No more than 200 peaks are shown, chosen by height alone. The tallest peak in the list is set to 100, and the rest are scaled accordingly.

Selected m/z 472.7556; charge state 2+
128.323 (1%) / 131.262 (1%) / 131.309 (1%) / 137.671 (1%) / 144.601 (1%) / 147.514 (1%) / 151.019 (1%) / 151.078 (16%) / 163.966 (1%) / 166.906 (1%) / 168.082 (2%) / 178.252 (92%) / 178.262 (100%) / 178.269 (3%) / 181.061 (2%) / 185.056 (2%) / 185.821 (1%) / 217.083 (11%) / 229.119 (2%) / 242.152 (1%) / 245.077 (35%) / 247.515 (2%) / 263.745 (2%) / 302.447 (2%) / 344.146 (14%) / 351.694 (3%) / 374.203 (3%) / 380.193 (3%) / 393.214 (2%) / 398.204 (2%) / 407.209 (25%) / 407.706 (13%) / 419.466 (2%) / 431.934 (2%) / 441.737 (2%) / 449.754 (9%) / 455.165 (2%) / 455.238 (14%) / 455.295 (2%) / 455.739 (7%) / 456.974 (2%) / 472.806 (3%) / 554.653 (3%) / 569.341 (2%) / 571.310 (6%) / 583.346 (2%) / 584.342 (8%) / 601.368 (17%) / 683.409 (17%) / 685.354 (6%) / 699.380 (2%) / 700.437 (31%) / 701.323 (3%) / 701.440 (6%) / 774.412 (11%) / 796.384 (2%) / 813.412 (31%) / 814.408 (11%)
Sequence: DEVKVNQI (confidence 98%)
Mods: none
Molecular formula: C40H69N11O15
Calculated mass: 943.4975 Da
Error: -0.9 ppm
Share of listed intensity explained: 41%
Bond coverage: 5 of 7
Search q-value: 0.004
Taxon: Homo sapiens
Precursor neutral mass: 943.497 Da
Ion assignments: a2 217.083, internal-EV 229.119, y2-18 242.152, b2 245.077, b3 344.146, y3 374.203, b7-18^2 398.204, b7^2 407.209, b5 571.310, y5-17 584.342, y5 601.368, y6-17 683.409, b6 685.354, y6 700.437, y6 13C 701.440, b7-17 796.384, b7 813.412, b7 13C 814.408

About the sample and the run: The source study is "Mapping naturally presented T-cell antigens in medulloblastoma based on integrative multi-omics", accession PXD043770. The sample analysed here came from Homo sapiens. The sample: material: brain tumor tissue; clinical group: medulloblastoma; extract: HLA class I immunoprecipitation (W6/32). Digestion protocol: none (no protease). Spectra from Orbitrap Fusion Lumos, fragmentation method CID.